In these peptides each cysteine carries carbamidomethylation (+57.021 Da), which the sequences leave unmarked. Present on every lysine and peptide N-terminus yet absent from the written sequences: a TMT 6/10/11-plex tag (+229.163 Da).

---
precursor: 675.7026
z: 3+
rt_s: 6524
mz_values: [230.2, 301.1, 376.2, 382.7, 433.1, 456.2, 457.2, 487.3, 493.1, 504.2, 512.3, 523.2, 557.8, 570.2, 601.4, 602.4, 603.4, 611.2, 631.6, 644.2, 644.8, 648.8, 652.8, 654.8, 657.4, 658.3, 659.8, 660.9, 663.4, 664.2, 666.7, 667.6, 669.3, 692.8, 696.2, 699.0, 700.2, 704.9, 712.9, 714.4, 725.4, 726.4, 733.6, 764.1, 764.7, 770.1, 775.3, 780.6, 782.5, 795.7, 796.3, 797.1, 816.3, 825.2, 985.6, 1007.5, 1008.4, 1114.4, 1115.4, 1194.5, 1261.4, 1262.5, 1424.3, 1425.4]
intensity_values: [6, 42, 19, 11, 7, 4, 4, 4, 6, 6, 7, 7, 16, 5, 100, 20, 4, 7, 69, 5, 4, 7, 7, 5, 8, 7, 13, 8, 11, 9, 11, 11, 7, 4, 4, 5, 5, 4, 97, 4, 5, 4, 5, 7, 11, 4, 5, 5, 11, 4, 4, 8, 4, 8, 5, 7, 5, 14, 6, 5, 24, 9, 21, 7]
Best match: no confident match

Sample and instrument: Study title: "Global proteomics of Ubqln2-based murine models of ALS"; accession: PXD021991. Organisms in this study: Homo sapiens and Mus musculus. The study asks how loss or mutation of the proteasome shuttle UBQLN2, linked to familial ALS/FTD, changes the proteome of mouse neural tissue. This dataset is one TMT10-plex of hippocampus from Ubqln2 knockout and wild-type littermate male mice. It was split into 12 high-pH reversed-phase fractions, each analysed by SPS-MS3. Recorded for this sample: material: hippocampus; tmt channels: Ubqln2 knockout and wild type littermates mixed; method: TMT10-plex SPS-MS3, Orbitrap Fusion; fraction: 1. Peptides were produced with trypsin as the protease. Ions fragmented via CID. Low-resolution MS/MS; allow 0.5 m/z on fragment masses.